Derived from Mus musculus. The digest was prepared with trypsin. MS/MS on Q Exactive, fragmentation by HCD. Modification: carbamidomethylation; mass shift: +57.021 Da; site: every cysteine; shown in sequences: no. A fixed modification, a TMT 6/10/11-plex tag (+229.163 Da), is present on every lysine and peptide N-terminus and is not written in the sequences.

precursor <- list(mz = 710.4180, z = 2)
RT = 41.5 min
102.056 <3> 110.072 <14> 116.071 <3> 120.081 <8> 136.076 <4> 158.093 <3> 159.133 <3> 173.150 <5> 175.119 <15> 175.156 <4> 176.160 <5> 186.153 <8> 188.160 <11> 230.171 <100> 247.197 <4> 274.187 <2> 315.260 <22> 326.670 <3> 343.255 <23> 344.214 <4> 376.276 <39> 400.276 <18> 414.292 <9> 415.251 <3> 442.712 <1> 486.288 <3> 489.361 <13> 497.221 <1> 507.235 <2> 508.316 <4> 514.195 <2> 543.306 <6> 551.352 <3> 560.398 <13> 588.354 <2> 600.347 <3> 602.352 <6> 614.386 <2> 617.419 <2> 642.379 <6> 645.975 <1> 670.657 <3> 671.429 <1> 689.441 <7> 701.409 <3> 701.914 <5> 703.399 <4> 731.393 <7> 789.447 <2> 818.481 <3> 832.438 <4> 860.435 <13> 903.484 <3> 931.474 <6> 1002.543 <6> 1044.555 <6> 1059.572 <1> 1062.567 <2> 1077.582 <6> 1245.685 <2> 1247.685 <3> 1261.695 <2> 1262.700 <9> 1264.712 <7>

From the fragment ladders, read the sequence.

The 2+ precursor ion, m/z 710.4180, has neutral mass 1418.821 Da.

y series | from C-terminus | start H2O + H+ (19.018):
y1 376.276: +357.258 = K(+229.16)
y2 489.361: +113.085 = L/I
y3 560.398: +71.037 = A
y4 689.441: +129.043 = E
y5 818.481: +129.040 = E
y7 1077.582: +259.101 = a gap (could be C(+57.02) + V, or M + Q, in either order)
Whole peptide (MH+) minus the last y ion: 342.25 = L/I with the terminal +229.16

With a proton (1.007) as the starting point, the b ladder from the N-terminus reads:
b1 343.255: +342.248 = L/I with the terminal +229.16
b2 400.276: +57.021 = G
b? 602.352: +202.076 = a gap (could be A + M, or D + S, or T + T, in either order)
b? 731.393: +129.041 = E
b? 860.435: +129.042 = E
b? 931.474: +71.039 = A
b? 1044.555: +113.081 = L/I
Gap from the last b ion to MH+ - H2O: 357.26 = K(+229.16)

Combined: LG[202.076 Da]EEALK. These steps give only the mass of each gap. Read L as L or I.

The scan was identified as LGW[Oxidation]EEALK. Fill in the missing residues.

202.076: W[Oxidation], 202.074 by calculation
The peptide's calculated mass is 1418.818 Da.

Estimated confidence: 0.90
Peak assignments:
102.056 → immonium E
230.171 → tag ion
315.260 → a1
343.255 → b1
376.276 → y1
400.276 → b2
489.361 → y2
560.398 → y3
602.352 → b3
671.429 → y4-18
689.441 → y4
701.409 → precursor-18^2
701.914 → precursor-18^2 iso1
703.399 → a4
731.393 → b4
818.481 → y5
832.438 → a5
860.435 → b5
903.484 → a6
931.474 → b6
1002.543 → y6-18
1044.555 → b7
1059.572 → y7-18
1077.582 → y7